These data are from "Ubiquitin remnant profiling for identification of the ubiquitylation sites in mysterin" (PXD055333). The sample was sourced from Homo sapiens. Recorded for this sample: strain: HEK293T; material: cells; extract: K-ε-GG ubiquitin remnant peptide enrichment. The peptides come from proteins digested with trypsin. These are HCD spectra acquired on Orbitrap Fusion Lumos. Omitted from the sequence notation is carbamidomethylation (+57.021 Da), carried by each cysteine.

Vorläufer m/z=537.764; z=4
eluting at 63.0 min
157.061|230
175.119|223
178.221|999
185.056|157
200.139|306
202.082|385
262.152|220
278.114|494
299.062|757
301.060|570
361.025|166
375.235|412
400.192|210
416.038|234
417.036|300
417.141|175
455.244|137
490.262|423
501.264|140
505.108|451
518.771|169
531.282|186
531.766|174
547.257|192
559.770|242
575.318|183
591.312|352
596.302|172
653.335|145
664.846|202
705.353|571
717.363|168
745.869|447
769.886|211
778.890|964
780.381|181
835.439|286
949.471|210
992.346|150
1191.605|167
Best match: SNYNLPMHK[GG]MINTDLSR (secure)
Elemental formula: C90H146N28O29S2
Matched intensity: 44%
Bond coverage: 12 of 16
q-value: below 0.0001
Matched peaks:
157.061|230 ?
175.119|223 y1
178.221|999 ?
185.056|157 b2-NH3
200.139|306 ?
202.082|385 b2
262.152|220 y2
278.114|494 int NY
299.062|757 ?
301.060|570 ?
361.025|166 ?
375.235|412 y3
400.192|210 ?
416.038|234 ?
417.036|300 ?
417.141|175 ?
455.244|137 ?
490.262|423 y4
501.264|140 ?
505.108|451 ?
518.771|169 ?
531.282|186 ?
531.766|174 ?
547.257|192 ?
559.770|242 ?
575.318|183 ?
591.312|352 y5
596.302|172 y9²⁺
653.335|145 ?
664.846|202 y10²⁺
705.353|571 y6
717.363|168 ?
745.869|447 ?
769.886|211 y12-H2O²⁺
778.890|964 y12²⁺
780.381|181 ?
835.439|286 y13²⁺
949.471|210 y8
992.346|150 ?
1191.605|167 y9